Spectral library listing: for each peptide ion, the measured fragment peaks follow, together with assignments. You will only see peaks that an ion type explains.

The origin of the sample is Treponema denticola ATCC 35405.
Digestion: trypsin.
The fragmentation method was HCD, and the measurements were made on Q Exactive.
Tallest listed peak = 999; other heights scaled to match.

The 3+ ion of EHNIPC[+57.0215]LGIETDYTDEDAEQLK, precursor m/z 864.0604
129.102 = 261 (y1-H2O)
130.086 = 159 (y1-NH3)
136.076 = 805 (imm. Y)
143.118 = 226 (internal LG-CO)
147.113 = 281 (y1)
171.113 = 138 (internal LG)
187.072 = 94 (internal DA)
215.139 = 234 (internal IE-CO)
217.082 = 166 (internal TD)
230.096 = 88 (internal PC[+57.0215]-CO)
243.133 = 94 (internal IE)
249.099 = 182 (b2-H2O)
258.089 = 258 (internal PC[+57.0215])
260.197 = 164 (y2)
265.118 = 77 (internal YT)
267.109 = 534 (b2)
328.113 = 118 (internal ETD-H2O)
329.147 = 89 (internal AEQ)
346.124 = 108 (internal ETD)
360.104 = 86 (internal DED)
363.141 = 371 (b3-H2O)
370.246 = 138 (y3-H2O)
371.177 = 183 (internal IPC[+57.0215])
371.230 = 200 (y3-NH3)
381.152 = 999 (b3)
388.256 = 166 (y3)
428.197 = 220 (internal PC[+57.0215]LG)
461.217 = 211 (b8^2)
466.242 = 190 (a4)
476.226 = 299 (b4-H2O)
494.237 = 688 (b4)
517.300 = 162 (y4)
541.282 = 133 (internal PC[+57.0215]LGI)
588.337 = 346 (y5)
670.325 = 139 (internal PC[+57.0215]LGIE)
703.363 = 212 (y6)
751.319 = 218 (b6)
814.394 = 91 (y7-H2O)
832.406 = 231 (y7)
921.427 = 529 (b8)
947.433 = 374 (y8)
1034.507 = 149 (b9)
1048.480 = 422 (y9)
1211.546 = 241 (y10)
1326.560 = 134 (y11)
1427.617 = 159 (y12)
ID confidence: 98%

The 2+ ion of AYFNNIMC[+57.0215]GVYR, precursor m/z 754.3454
120.081 = 999 (imm. F)
129.103 = 317 (internal GV-CO)
136.076 = 899 (imm. Y)
157.097 = 73 (internal GV)
158.093 = 67 (y1-NH3)
175.119 = 350 (y1)
207.113 = 564 (a2)
217.099 = 58 (b2-H2O)
229.094 = 100 (internal NN)
235.108 = 256 (b2)
262.119 = 184 (internal FN)
317.127 = 80 (internal C[+57.0215]GV)
321.157 = 95 (y2-NH3)
338.183 = 146 (y2)
342.177 = 58 (internal NNI)
349.101 = 70 (internal MC[+57.0215]G)
376.161 = 78 (internal FNN)
448.168 = 47 (internal MC[+57.0215]GV)
494.274 = 158 (y4)
593.234 = 48 (b5-NH3)
654.304 = 284 (y5)
768.318 = 47 (y6-NH3)
785.344 = 715 (y6)
898.430 = 232 (y7)
1012.473 = 224 (y8)
1126.516 = 277 (y9)
1256.558 = 56 (y10-NH3)
1273.586 = 161 (y10)
ID confidence: 99%

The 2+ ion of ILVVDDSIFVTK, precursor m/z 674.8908
120.081 = 81 (imm. F)
129.103 = 82 (y1-H2O)
130.086 = 44 (y1-NH3)
147.113 = 73 (y1)
171.149 = 185 (internal VV-CO)
173.128 = 29 (internal SI-CO)
185.165 = 119 (internal LV-CO)
199.145 = 74 (internal VV)
199.181 = 999 (a2)
201.123 = 64 (internal SI)
213.160 = 81 (internal LV)
219.149 = 43 (internal FV-CO)
227.176 = 898 (b2)
230.150 = 56 (y2-H2O)
231.061 = 30 (internal DD)
247.144 = 61 (internal FV)
248.161 = 219 (y2)
261.161 = 36 (internal IF)
298.140 = 60 (internal DSI-H2O)
300.083 = 99 (internal DDS-H2O)
314.172 = 27 (internal VVD)
316.150 = 61 (internal DSI)
318.094 = 110 (internal DDS)
326.244 = 110 (b3)
330.130 = 53 (internal VDD)
330.180 = 34 (internal SIF-H2O)
347.229 = 134 (y3)
348.193 = 95 (internal SIF)
417.162 = 85 (internal VDDS)
429.196 = 27 (internal VVDD)
431.178 = 107 (internal DDSI)
447.261 = 22 (internal SIFV)
463.219 = 47 (internal DSIF)
494.297 = 237 (y4)
607.380 = 36 (y5)
694.414 = 67 (y6)
809.440 = 64 (y7)
924.467 = 154 (y8)
1023.535 = 147 (y9)
1122.601 = 79 (y10)
ID confidence: 99%

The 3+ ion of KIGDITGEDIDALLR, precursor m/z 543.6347
141.066 = 54 (internal TG-H2O)
141.102 = 38 (b3-H2O^2)
157.134 = 37 (internal AL-CO)
158.093 = 109 (y1-NH3)
159.077 = 173 (internal TG)
175.119 = 506 (y1)
185.129 = 80 (internal AL)
187.072 = 259 (internal GE)
201.123 = 309 (internal DI-CO)
214.191 = 37 (a2)
229.118 = 103 (internal DI)
242.187 = 36 (b2)
271.176 = 193 (y2-NH3)
284.087 = 46 (internal GED-H2O)
286.140 = 109 (internal IGD)
288.119 = 39 (internal TGE)
288.203 = 174 (y2)
299.209 = 39 (b3)
300.156 = 159 (internal IDA)
302.098 = 83 (internal GED)
305.683 = 38 (b6-H2O^2)
344.145 = 41 (internal DID)
384.260 = 42 (y3-NH3)
387.187 = 79 (internal GDIT)
396.225 = 62 (b4-H2O)
397.210 = 40 (b4-NH3)
401.287 = 231 (y3)
403.146 = 97 (internal TGED)
414.235 = 201 (b4)
415.180 = 39 (internal GEDI)
472.325 = 689 (y4)
499.324 = 106 (a5)
527.319 = 107 (b5)
569.341 = 44 (y5-H2O)
570.329 = 46 (y5-NH3)
587.352 = 999 (y5)
600.374 = 45 (a6)
610.355 = 48 (b6-H2O)
628.367 = 50 (b6)
685.388 = 68 (b7)
700.436 = 178 (y6)
814.431 = 55 (b8)
815.461 = 197 (y7)
929.458 = 277 (b9)
1001.523 = 51 (y9)
ID confidence: 99%

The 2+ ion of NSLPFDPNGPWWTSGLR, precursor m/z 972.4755
120.081 = 81 (imm. F)
159.092 = 33 (imm. W)
174.087 = 187 (a2)
175.119 = 133 (y1)
183.149 = 36 (internal LP-CO)
184.072 = 125 (b2-H2O)
202.082 = 384 (b2)
211.144 = 38 (internal LP)
212.103 = 82 (internal PN)
217.134 = 360 (internal PF-CO)
245.129 = 142 (internal PF)
269.125 = 50 (internal PNG)
284.140 = 39 (internal PW)
287.174 = 64 (a3)
297.156 = 234 (b3-H2O)
298.138 = 120 (b3-NH3)
315.166 = 296 (b3)
341.158 = 29 (internal GPW)
345.224 = 69 (y3)
360.155 = 734 (internal PFD)
432.257 = 119 (y4)
533.305 = 182 (y5)
552.255 = 29 (internal PNGPW)
627.309 = 32 (y11-NH3^2)
635.820 = 40 (y11^2)
719.384 = 115 (y6)
905.464 = 34 (y7)
1002.516 = 141 (y8)
1059.537 = 177 (y9)
1156.556 = 26 (y10-NH3)
1173.582 = 71 (y10)
1252.624 = 52 (y11-H2O)
1253.612 = 111 (y11-NH3)
1270.633 = 999 (y11)
1385.662 = 75 (y12)
1532.729 = 34 (y13)
1629.783 = 149 (y14)
ID confidence: 99%

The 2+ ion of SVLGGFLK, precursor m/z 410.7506
120.081 = 331 (imm. F)
129.102 = 185 (y1-H2O)
130.086 = 106 (y1-NH3)
143.118 = 12 (internal LG-CO)
147.113 = 164 (y1)
159.113 = 999 (a2)
171.113 = 39 (internal LG)
177.102 = 31 (internal GF-CO)
187.108 = 155 (b2)
205.098 = 20 (internal GF)
228.134 = 105 (internal LGG)
242.186 = 26 (y2-H2O)
260.199 = 128 (y2)
261.160 = 15 (y5^2)
262.119 = 169 (internal GGF)
375.203 = 108 (internal LGGF)
407.266 = 30 (y3)
464.287 = 40 (y4)
521.309 = 153 (y5)
634.393 = 180 (y6)
ID confidence: 99%